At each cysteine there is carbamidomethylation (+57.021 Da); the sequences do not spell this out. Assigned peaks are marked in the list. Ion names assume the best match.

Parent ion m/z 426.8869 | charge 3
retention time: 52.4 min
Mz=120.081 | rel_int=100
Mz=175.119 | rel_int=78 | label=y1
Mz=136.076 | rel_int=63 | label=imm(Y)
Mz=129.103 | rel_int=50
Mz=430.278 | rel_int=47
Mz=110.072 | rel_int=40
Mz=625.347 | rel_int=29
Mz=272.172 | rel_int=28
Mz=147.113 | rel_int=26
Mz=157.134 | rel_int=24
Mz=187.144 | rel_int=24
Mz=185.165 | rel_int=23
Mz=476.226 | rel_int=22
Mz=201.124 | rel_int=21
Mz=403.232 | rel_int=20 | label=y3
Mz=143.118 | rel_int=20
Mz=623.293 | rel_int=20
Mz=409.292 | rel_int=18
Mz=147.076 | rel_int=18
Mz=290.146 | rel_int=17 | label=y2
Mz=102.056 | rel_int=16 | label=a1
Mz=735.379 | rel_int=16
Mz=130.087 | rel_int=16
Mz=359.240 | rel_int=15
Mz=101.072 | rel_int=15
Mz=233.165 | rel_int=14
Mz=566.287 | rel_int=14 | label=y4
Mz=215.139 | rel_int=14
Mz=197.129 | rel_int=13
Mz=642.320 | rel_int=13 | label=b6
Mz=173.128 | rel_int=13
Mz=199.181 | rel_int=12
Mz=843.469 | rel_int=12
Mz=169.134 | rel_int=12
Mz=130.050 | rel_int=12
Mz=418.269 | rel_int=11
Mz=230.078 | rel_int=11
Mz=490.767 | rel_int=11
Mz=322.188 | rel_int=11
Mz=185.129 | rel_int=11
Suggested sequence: ERDALGAYLDR (very high, 99%)
Modified residues: none | Formula: C54H87N17O19 | Monoisotopic mass: 1277.6364 Da | Error: +1.9 ppm | Matched intensity: 23% | Bonds covered: 5 of 10 | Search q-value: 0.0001 | Taxon: Giardia intestinalis | Observed mass: 1277.639 Da | Order taken from the database: E1-G6

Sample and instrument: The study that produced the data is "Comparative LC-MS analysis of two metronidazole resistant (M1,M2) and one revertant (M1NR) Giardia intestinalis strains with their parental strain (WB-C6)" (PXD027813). Sample origin: Giardia lamblia ATCC 50803. Sample details: material: trophozoite cells; medium: TYI-S-33; strain: WB-C6; genotype: parental, metronidazole sensitive. For digestion, trypsin was used. Fragmentation: HCD; instrument: Q Exactive Plus.